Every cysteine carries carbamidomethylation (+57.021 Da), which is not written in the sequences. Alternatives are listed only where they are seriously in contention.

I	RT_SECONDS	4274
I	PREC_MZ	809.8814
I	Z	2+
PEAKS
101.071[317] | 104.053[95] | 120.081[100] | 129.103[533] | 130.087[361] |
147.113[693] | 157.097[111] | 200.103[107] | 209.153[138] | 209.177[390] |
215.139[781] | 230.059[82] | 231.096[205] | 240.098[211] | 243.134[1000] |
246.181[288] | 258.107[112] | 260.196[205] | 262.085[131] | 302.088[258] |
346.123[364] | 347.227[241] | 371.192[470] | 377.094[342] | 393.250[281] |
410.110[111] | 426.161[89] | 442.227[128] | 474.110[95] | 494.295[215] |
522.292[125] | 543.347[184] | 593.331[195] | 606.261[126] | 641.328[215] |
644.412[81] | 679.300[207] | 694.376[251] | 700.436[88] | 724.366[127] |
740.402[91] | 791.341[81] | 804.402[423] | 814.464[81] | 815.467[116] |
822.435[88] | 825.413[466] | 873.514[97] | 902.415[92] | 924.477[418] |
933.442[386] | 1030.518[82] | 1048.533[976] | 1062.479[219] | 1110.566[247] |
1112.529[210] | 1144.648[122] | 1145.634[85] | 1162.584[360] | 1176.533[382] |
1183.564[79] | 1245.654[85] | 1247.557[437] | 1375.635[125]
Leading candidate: TEDYSVVTSGIYER (high)
Chemical formula: C70H107N17O27 | Monoisotopic mass: 1617.7522 Da | Precursor mass error: -2.5 ppm | Cleavages seen: 6 of 13 | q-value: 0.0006 | Stretches of unproven order: T1-E2, S5-V6, S9-R14
Labelled peaks:
825.413: y7
924.477: y8
346.123: b3
1110.566: y10
231.096: b2
724.366: y6
Probable second peptide in the scan: IEQANEEYM[Oxidation]FSLK, charge 2, m/z 809.38; its peaks: y1 147.113, b2 243.134, y2 260.196, y3 347.227, b3 371.192, b4 442.227, y4 494.295, y5 641.328, y7 933.442, y8 1062.479, y10 1247.557

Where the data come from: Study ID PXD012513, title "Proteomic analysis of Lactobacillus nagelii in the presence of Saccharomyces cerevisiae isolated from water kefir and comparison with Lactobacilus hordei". Experimental condition: organism: Liquorilactobacillus hordei; strain: TMW 1.1822; material: whole culture cells; treatment: none (single culture); time: 10 hour; medium: water kefir medium. The protease here was trypsin. Mass spectrometer Q Exactive HF, fragmentation HCD.